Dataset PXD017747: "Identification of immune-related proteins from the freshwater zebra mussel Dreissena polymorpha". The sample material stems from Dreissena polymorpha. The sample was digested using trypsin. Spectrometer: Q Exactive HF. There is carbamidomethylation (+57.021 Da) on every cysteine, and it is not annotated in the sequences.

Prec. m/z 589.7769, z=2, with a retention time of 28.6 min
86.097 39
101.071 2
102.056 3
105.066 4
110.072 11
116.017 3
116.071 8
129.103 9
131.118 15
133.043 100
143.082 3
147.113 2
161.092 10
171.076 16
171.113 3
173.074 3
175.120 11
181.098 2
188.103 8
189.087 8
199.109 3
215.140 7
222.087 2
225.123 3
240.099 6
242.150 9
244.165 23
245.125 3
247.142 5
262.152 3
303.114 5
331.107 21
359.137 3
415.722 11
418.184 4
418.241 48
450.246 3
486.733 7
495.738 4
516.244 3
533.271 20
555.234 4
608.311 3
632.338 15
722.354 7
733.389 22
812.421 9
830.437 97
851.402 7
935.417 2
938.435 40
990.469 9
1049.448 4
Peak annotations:
ion	m/z
y1 +R	175.120
y2 +S	262.152
y4 +GV	418.241
y5 +D	533.271
y6 +V	632.338
y7 +T	733.389
y8 +P	830.437
y8++	415.722
y9 +C	990.469
y9++	495.738
b2 +ST	189.087
y2-NH3	245.125
y5-NH3	516.244
y8-H2O	812.421
y9-H2O++	486.733
b2-H2O	171.076
b3-H2O	331.107
a2	161.092
int(PT-CO)	171.113
int(PT-H2O)	181.098
int(PT)	199.109
int(TCP)	359.137
immonium C(cam)	133.043
Leading candidate: STCPTVDGVSR 99%
Mods: only the fixed ones
Monoisotopic mass: 1177.5397 Da
Explained intensity: 64%
Cleavages seen: 8 of 10
Order not fixed by the main ion series: S1-T2, G8-V9